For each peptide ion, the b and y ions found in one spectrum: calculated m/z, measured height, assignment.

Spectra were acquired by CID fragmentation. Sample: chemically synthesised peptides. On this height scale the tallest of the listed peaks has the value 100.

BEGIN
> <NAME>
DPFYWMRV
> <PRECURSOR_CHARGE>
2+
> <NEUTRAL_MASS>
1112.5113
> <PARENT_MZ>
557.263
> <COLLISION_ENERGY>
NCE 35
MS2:
213.087   5.33% "b2"
274.187   12.50% "y2"
296.157   0.64% "y4^2"
360.155   42.55% "b3"
377.689   0.75% "y5^2"
405.228   26.05% "y3"
451.223   28.96% "y6^2"
498.723   79.98% "b7^2"
499.749   18.13% "y7^2"
523.219   32.64% "b4"
591.307   100.00% "y4"
709.298   9.95% "b5"
754.370   51.32% "y5"
840.339   8.11% "b6"
901.439   15.15% "y6"
996.440   4.99% "b7"
998.492   0.12% "y7"
END

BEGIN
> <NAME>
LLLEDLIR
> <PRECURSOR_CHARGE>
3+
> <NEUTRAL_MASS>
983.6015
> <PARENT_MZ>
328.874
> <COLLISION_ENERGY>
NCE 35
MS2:
175.119   37.87% "y1"
201.147   12.41% "y3^2"
227.175   3.80% "b2"
258.661   5.01% "y4^2"
288.203   43.80% "y2"
323.182   98.19% "y5^2"
340.259   4.40% "b3"
379.724   37.79% "y6^2"
401.287   40.53% "y3"
436.266   100.00% "y7^2"
469.302   2.53% "b4"
516.314   0.55% "y4"
584.329   2.31% "b5"
697.413   1.09% "b6"
END

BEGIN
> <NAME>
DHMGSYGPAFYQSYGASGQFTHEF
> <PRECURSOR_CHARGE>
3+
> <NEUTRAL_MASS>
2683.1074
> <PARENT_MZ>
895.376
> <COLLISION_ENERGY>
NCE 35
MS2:
253.093   1.11% "b2"
267.121   1.41% "y4^2"
295.129   2.00% "y2"
346.129   0.82% "b6^2"
384.134   2.48% "b3"
423.166   2.96% "b8^2"
432.188   22.57% "y3"
433.196   3.42% "y7^2"
441.155   4.49% "b4"
458.685   2.83% "b9^2"
476.712   1.64% "y8^2"
512.230   3.35% "y9^2"
528.187   3.92% "b5"
532.219   8.23% "b10^2"
533.235   17.80% "y4"
540.741   5.37% "y10^2"
613.750   15.05% "b11^2"
622.273   10.99% "y11^2"
665.789   18.91% "y12^2"
677.780   19.57% "b12^2"
680.304   43.38% "y5"
691.250   26.83% "b6"
721.296   36.77% "b13^2"
729.818   21.85% "y13^2"
748.272   21.88% "b7"
802.827   74.71% "b14^2"
808.362   17.90% "y6"
811.350   37.79% "y14^2"
831.338   60.45% "b15^2"
845.325   9.84% "b8"
865.384   86.43% "y7"
866.857   100.00% "b16^2"
884.884   7.71% "y15^2"
910.373   31.42% "b17^2"
916.362   21.58% "b9"
920.402   6.44% "y16^2"
938.883   12.04% "b18^2"
952.416   86.62% "y8"
968.929   7.70% "y17^2"
997.439   15.28% "y18^2"
1002.913   54.54% "b19^2"
1023.453   31.08% "y9"
1063.430   40.70% "b10"
1076.447   47.36% "b20^2"
1078.971   7.13% "y19^2"
1080.474   96.04% "y10"
1122.487   6.42% "y20^2"
1126.971   65.92% "b21^2"
1195.500   28.44% "b22^2"
1216.518   5.33% "y22^2"
1226.494   20.28% "b11"
1243.538   21.04% "y11"
1260.021   15.39% "b23^2"
1330.570   22.51% "y12"
1354.552   13.68% "b12"
1441.584   12.45% "b13"
1458.628   5.70% "y13"
1604.647   4.16% "b14"
1621.692   3.27% "y14"
1661.669   0.98% "b15"
1732.706   0.59% "b16"
1768.760   0.45% "y15"
END

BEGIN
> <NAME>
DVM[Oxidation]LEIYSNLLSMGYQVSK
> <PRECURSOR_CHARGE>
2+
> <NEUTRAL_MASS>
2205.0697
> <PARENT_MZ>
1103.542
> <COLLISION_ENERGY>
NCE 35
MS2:
333.213   4.58% "y3"
362.138   3.59% "b3"
461.272   9.57% "y4"
475.222   2.10% "b4"
563.302   0.27% "y10^2"
604.265   9.81% "b5"
620.324   0.39% "y11^2"
624.335   10.58% "y5"
681.357   73.83% "y6"
717.349   10.01% "b6"
745.371   1.51% "y13^2"
812.397   30.42% "y7"
866.435   1.04% "y15^2"
880.412   14.58% "b7"
899.429   100.00% "y8"
967.444   12.65% "b8"
996.494   6.83% "y17^2"
1012.513   27.12% "y9"
1046.029   2.27% "y18^2"
1081.487   7.57% "b9"
1125.597   9.53% "y10"
1194.571   36.87% "b10"
1239.640   14.04% "y11"
1307.655   55.86% "b11"
1326.672   23.01% "y12"
1394.687   22.33% "b12"
1489.736   23.47% "y13"
1525.728   19.41% "b13"
1582.749   6.03% "b14"
1602.820   7.31% "y14"
1731.862   2.40% "y15"
1745.812   8.18% "b15"
1844.946   0.77% "y16"
1873.871   7.23% "b16"
1972.939   12.60% "b17"
END

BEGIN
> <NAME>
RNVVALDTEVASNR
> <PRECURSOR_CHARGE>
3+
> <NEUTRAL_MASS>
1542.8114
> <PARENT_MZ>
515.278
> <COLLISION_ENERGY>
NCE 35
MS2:
175.119   6.10% "y1"
224.119   0.44% "y4^2"
235.148   1.29% "b4^2"
270.666   1.52% "b5^2"
271.151   2.32% "b2"
273.653   6.10% "y5^2"
289.162   11.08% "y2"
327.208   4.26% "b6^2"
338.175   1.79% "y6^2"
370.220   2.47% "b3"
376.194   43.60% "y3"
384.722   3.85% "b7^2"
388.698   9.31% "y7^2"
435.246   12.48% "b8^2"
446.212   3.96% "y8^2"
447.231   82.81% "y4"
469.288   5.70% "b4"
499.767   35.74% "b9^2"
538.273   2.11% "y10^2"
540.325   33.76% "b5"
546.299   49.39% "y5"
549.301   100.00% "b10^2"
584.820   79.05% "b11^2"
628.336   25.68% "b12^2"
637.341   1.28% "y12^2"
653.409   15.26% "b6"
675.342   7.27% "y6"
685.357   7.08% "b13^2"
694.362   1.55% "y13^2"
768.436   13.49% "b7"
776.390   2.30% "y7"
869.484   3.11% "b8"
891.417   1.81% "y8"
998.527   12.57% "b9"
1004.501   0.20% "y9"
1075.538   0.04% "y10"
1097.595   0.09% "b10"
END

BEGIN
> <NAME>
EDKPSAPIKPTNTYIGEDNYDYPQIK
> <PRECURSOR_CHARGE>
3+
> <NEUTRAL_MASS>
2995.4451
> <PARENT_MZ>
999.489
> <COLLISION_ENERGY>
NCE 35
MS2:
314.650   0.52% "b6^2"
363.177   0.83% "b7^2"
373.172   1.29% "b3"
388.255   1.78% "y3"
419.719   0.22% "b8^2"
463.735   0.78% "y7^2"
470.225   0.42% "b4"
483.766   1.55% "b9^2"
485.308   42.14% "y4"
532.293   0.25% "b10^2"
557.257   0.58% "b5"
578.269   3.49% "y9^2"
582.817   2.11% "b11^2"
628.294   16.49% "b6"
642.791   2.16% "y10^2"
648.372   70.70% "y5"
690.362   6.71% "b13^2"
725.346   0.26% "b7"
763.398   26.39% "y6"
809.375   5.79% "y13^2"
828.436   34.23% "b15^2"
838.430   8.90% "b8"
856.946   12.11% "b16^2"
859.899   2.60% "y14^2"
916.921   5.67% "y15^2"
921.468   14.84% "b17^2"
926.462   7.18% "y7"
966.525   18.52% "b9"
967.444   7.81% "y16^2"
978.981   29.57% "b18^2"
1015.971   21.14% "y17^2"
1040.505   32.96% "y8"
1063.578   0.13% "b10"
1080.018   21.75% "y18^2"
1117.534   12.48% "b20^2"
1155.532   32.13% "y9"
1164.626   0.93% "b11"
1175.048   65.77% "b21^2"
1185.087   56.74% "y20^2"
1220.605   5.94% "y21^2"
1256.579   44.12% "b22^2"
1264.121   5.83% "y22^2"
1278.669   2.91% "b12"
1284.574   14.93% "y10"
1305.106   2.90% "b23^2"
1341.596   100.00% "y11"
1369.135   4.15% "b24^2"
1379.717   2.15% "b13"
1454.680   35.72% "y12"
1542.780   3.46% "b14"
1617.743   6.45% "y13"
1655.864   2.43% "b15"
1718.791   2.94% "y14"
1832.834   1.73% "y15"
1841.928   0.46% "b17"
1956.955   0.80% "b18"
END

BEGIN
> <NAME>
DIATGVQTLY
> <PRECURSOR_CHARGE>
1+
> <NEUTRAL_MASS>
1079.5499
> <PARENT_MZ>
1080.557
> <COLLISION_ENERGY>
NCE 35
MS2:
396.213   0.26% "y3"
401.203   0.47% "b4"
458.225   1.75% "b5"
524.271   5.93% "y4"
557.293   6.34% "b6"
623.340   0.72% "y5"
680.361   0.78% "y6"
685.352   6.17% "b7"
781.409   9.71% "y7"
786.399   18.93% "b8"
852.446   8.44% "y8"
899.483   100.00% "b9"
965.530   0.10% "y9"
END

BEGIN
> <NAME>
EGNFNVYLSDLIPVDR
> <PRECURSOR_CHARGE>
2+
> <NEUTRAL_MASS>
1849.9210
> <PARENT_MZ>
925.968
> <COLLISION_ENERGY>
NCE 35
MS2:
290.146   0.74% "y2"
301.114   0.29% "b3"
389.214   0.54% "y3"
448.183   0.68% "b4"
486.267   100.00% "y4"
514.293   0.05% "y9^2"
562.226   0.96% "b5"
599.351   12.23% "y5"
645.359   1.51% "y11^2"
661.294   3.95% "b6"
712.435   4.46% "y6"
824.357   2.82% "b7"
827.462   8.10% "y7"
832.936   0.24% "y14^2"
861.446   0.07% "y15^2"
914.494   17.91% "y8"
937.441   1.90% "b8"
1024.473   2.22% "b9"
1027.578   12.36% "y9"
1139.500   2.54% "b10"
1190.642   30.91% "y10"
1252.584   8.28% "b11"
1289.710   5.03% "y11"
1365.668   48.93% "b12"
1403.753   4.11% "y12"
1462.721   0.30% "b13"
1550.821   0.36% "y13"
1561.790   0.82% "b14"
1676.817   0.88% "b15"
END

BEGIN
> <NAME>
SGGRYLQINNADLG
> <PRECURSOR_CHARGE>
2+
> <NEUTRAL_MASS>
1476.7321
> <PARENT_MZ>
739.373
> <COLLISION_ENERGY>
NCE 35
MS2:
304.150   1.70% "y3"
358.183   2.22% "b4"
375.187   1.24% "y4"
438.240   0.23% "b8^2"
489.230   2.49% "y5"
495.262   0.96% "b9^2"
521.247   3.51% "b5"
552.283   4.20% "b10^2"
587.802   11.64% "b11^2"
603.273   18.79% "y6"
634.331   23.56% "b6"
638.836   2.02% "y11^2"
645.315   100.00% "b12^2"
667.347   3.48% "y12^2"
695.857   0.47% "y13^2"
701.857   93.75% "b13^2"
716.357   12.74% "y7"
762.389   30.15% "b7"
844.416   12.74% "y8"
875.473   50.34% "b8"
957.500   2.41% "y9"
989.516   13.33% "b9"
1103.559   8.26% "b10"
1120.563   0.98% "y10"
1174.596   12.27% "b11"
1276.664   0.10% "y11"
1289.623   6.12% "b12"
END

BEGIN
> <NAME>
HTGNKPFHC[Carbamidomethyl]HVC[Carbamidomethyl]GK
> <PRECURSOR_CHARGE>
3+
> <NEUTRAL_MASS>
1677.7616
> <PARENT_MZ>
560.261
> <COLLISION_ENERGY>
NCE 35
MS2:
204.134   3.71% "y2"
239.114   7.11% "b2"
364.165   13.85% "y3"
380.665   13.82% "y6^2"
410.178   2.80% "b4"
449.195   27.64% "y7^2"
460.230   8.07% "b8^2"
463.233   9.88% "y4"
522.729   7.13% "y8^2"
538.273   23.12% "b5"
540.246   34.42% "b9^2"
600.292   7.61% "y5"
608.775   13.43% "b10^2"
635.303   7.43% "y10^2"
635.326   7.43% "b6"
658.309   2.74% "b11^2"
692.324   22.00% "y11^2"
720.835   100.00% "y12^2"
738.325   3.19% "b12^2"
766.835   48.71% "b13^2"
771.359   85.64% "y13^2"
782.394   1.42% "b7"
897.382   2.38% "y7"
919.453   1.36% "b8"
1141.503   3.20% "y9"
END

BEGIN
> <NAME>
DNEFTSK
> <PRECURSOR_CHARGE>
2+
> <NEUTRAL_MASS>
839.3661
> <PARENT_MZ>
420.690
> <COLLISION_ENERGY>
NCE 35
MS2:
147.113   11.73% "y1"
230.077   41.97% "b2"
234.145   32.18% "y2"
241.634   0.20% "y4^2"
306.155   1.18% "y5^2"
335.193   41.97% "y3"
359.120   28.64% "b3"
363.177   12.03% "y6^2"
482.261   63.04% "y4"
506.188   7.60% "b4"
607.236   11.87% "b5"
611.304   100.00% "y5"
694.268   11.10% "b6"
725.346   1.57% "y6"
END

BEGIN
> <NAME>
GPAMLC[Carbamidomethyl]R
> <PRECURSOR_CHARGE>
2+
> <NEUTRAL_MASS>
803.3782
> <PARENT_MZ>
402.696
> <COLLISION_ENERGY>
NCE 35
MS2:
155.081   24.96% "b2"
175.119   7.23% "y1"
226.119   26.68% "b3"
290.141   0.84% "y4^2"
325.659   6.38% "y5^2"
335.150   30.76% "y2"
357.159   27.00% "b4"
374.186   27.59% "y6^2"
448.234   100.00% "y3"
470.243   14.87% "b5"
579.274   71.00% "y4"
630.274   5.69% "b6"
650.311   66.50% "y5"
747.364   0.16% "y6"
END

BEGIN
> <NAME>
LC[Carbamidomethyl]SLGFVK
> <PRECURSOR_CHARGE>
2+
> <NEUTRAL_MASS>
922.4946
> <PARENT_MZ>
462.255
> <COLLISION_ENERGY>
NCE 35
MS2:
147.113   1.69% "y1"
246.181   6.90% "y2"
274.122   26.20% "b2"
282.181   0.09% "y5^2"
325.697   0.49% "y6^2"
361.154   3.47% "b3"
393.250   1.50% "y3"
405.713   14.44% "y7^2"
450.271   9.16% "y4"
474.238   0.45% "b4"
531.260   0.43% "b5"
563.355   8.19% "y5"
650.387   100.00% "y6"
678.328   2.30% "b6"
777.396   1.96% "b7"
810.418   15.75% "y7"
END